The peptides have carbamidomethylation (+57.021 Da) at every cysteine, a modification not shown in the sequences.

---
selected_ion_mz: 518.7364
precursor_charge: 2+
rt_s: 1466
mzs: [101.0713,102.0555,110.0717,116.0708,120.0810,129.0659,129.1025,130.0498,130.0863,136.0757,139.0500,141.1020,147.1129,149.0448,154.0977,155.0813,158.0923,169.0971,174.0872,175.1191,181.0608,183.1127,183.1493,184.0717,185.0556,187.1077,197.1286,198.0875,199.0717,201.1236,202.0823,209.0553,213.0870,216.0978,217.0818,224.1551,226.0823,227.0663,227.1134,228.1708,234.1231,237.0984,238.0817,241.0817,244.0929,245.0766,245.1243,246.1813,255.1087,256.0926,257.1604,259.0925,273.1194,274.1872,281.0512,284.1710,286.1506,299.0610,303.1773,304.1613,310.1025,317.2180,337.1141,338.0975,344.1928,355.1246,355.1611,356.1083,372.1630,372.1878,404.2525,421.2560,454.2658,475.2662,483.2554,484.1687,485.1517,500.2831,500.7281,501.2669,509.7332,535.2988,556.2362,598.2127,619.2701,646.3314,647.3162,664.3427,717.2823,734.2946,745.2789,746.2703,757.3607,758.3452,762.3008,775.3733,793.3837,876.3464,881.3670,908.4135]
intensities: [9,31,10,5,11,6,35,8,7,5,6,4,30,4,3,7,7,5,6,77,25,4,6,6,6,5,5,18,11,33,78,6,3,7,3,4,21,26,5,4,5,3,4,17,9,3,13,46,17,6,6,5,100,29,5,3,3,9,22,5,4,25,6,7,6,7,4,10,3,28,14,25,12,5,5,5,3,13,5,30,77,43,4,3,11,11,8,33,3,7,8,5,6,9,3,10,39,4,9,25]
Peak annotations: 175.12 is y1 +R; 274.19 is y2 +V; 421.26 is y3 +F; 535.30 is y4 +N; 664.34 is y5 +E; 793.38 is y6 +E; 908.41 is y7 +D; 244.09 is b2 +QD; 158.09 is y1-NH3; 257.16 is y2-NH3; 646.33 is y5-H2O; 647.32 is y5-NH3; 775.37 is y6-H2O; 226.08 is b2-H2O; 227.07 is b2-NH3; 355.12 is b3-H2O; 356.11 is b3-NH3; 484.17 is b4-H2O; 485.15 is b4-NH3; 598.21 is b5-H2O; 745.28 is b6-H2O; 746.27 is b6-NH3; 101.07 is a1; 216.10 is a2; 509.73 is parent-H2O 2+; 102.06 is immonium E; 120.08 is immonium F
Peptide: QDEENFVR (0.99)
PTMs: none
Theoretical neutral mass: 1035.4621 Da
Cleavages seen: 7 of 7
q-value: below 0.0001
Neutral mass: 1035.458 Da

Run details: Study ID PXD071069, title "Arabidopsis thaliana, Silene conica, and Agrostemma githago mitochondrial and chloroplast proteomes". Sample details: organism: Arabidopsis thaliana; strain: Col-0; material: purified chloroplasts from rosette leaves; time: about 9 weeks after sowing; medium: potting mix, short day (10 h light); extract: PreOmics iST lysis, S-trap tryptic digest. Protein digestion was performed with trypsin. Which instrument and fragmentation? Q Exactive HF and HCD.